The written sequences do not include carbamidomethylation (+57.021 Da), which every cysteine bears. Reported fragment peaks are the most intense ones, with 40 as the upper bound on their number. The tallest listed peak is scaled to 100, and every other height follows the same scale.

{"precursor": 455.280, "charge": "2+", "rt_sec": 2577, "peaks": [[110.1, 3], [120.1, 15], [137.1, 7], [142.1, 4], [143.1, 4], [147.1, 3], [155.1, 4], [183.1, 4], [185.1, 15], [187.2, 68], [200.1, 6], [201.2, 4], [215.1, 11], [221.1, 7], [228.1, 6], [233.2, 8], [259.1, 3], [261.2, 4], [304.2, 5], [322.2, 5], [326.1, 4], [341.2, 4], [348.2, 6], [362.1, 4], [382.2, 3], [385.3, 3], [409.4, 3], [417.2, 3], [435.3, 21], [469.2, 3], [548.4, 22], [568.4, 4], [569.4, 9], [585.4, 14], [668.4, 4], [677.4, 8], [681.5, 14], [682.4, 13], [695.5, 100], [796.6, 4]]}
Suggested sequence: TIFLLHR[+10.0083]
Estimated confidence: more likely than not
Alternatives: TLFILFR, less likely
The fragments do not clearly separate these candidates.
Neutral mass: 908.545 Da
Fragment ions for the leading candidate: 110.1: imm H, 120.1: imm F, 185.1: y1, 187.2: a2, 215.1: b2, 304.2: y2-H2O, 322.2: y2, 348.2: y5²⁺, 362.1: b3, 417.2: y3-H2O, 435.3: y3, 548.4: y4, 677.4: y5-H2O, 695.5: y5

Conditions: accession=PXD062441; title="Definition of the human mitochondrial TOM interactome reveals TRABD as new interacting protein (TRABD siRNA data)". The specimen is from Homo sapiens. The study maps the human mitochondrial TOM complex interactome and identifies TRABD as a new interactor. In this dataset, HEK293 cells were treated with TRABD siRNA or non-targeting siRNA, SILAC labelled, and lysates were mixed to measure the effect of TRABD knockdown on the cellular proteome, in four biological replicates with a label switch. Sample details: strain: HEK293 Flp-In T-REx; material: whole cell lysate; medium: SILAC DMEM high glucose with 10% dialyzed FBS; time: 72 h after siRNA transfection; silac mix: TRABD siRNA versus non-targeting siRNA. Enzymatic digestion was performed using trypsin. The spectra come from Orbitrap Ascend, and fragmentation was by HCD. Fragment tolerance: 0.5 m/z.